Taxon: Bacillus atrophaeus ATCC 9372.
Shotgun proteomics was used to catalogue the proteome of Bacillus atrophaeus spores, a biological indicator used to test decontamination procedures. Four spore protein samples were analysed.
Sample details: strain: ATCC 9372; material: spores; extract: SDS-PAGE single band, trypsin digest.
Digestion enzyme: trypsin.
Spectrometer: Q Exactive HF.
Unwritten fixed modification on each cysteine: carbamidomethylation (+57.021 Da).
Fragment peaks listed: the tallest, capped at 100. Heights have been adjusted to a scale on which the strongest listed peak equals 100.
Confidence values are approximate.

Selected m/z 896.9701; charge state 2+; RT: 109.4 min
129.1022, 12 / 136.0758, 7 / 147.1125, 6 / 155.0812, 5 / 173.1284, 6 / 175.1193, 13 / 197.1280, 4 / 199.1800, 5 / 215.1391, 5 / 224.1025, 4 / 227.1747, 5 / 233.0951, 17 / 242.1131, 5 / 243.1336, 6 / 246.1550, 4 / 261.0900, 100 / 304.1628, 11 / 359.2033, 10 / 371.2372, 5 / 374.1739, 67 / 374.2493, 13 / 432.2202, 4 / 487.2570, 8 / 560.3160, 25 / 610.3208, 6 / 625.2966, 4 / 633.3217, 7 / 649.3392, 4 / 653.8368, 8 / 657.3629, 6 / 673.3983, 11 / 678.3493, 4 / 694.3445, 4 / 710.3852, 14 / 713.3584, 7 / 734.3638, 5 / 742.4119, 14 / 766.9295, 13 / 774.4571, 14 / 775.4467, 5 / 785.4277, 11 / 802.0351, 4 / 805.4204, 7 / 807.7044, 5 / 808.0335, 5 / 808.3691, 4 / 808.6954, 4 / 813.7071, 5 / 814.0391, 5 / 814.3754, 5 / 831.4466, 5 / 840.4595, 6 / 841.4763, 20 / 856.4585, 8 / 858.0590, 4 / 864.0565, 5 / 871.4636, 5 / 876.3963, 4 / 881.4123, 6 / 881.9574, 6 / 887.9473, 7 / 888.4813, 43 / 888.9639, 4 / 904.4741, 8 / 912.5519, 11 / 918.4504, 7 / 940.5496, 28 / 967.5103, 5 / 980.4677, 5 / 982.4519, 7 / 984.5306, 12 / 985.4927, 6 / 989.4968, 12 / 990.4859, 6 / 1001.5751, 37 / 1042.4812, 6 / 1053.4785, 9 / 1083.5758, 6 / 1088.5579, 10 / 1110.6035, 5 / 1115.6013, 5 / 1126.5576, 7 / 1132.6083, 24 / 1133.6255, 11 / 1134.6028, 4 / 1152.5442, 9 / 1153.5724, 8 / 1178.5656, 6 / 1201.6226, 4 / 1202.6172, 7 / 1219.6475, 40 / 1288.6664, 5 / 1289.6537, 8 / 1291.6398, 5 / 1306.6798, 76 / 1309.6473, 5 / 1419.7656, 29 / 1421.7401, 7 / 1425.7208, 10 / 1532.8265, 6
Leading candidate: MEILSSMLNTLGEARK - 99%
Elemental formula: C75H133N21O25S2; Error: +1.9 ppm; Bond coverage: 13 of 15; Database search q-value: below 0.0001; Protein: Polyribonucleotide nucleotidyltransferase (pnp, A0ABM5LWP3); Position in protein: 532-547; Organism: Bacillus atrophaeus; Observed mass: 1791.926 Da
Matched peaks:
ion	m/z
y1	147.11
y3	374.25
y5	560.32
y6	673.40
y7	774.46
y8	888.48
y9	1001.58
y10	1132.61
y11	1219.65
y11^2	610.32
y12	1306.68
y12^2	653.84
y13	1419.77
y13^2	710.39
y14	1532.83
y14^2	766.93
y15^2	831.45
b2	261.09
b3	374.17
b4	487.26
y1-18	129.10
y8-17	871.46
y9-17	984.53
y10-17	1115.60
y11-18	1201.62
y11-17	1202.62
y12-18	1288.67
y12-17	1289.65
a2	233.10
precursor-18^2	887.95
int TL-18	197.13
int IL-28	199.18
int TL	215.14
int IL	227.17
int EI	243.13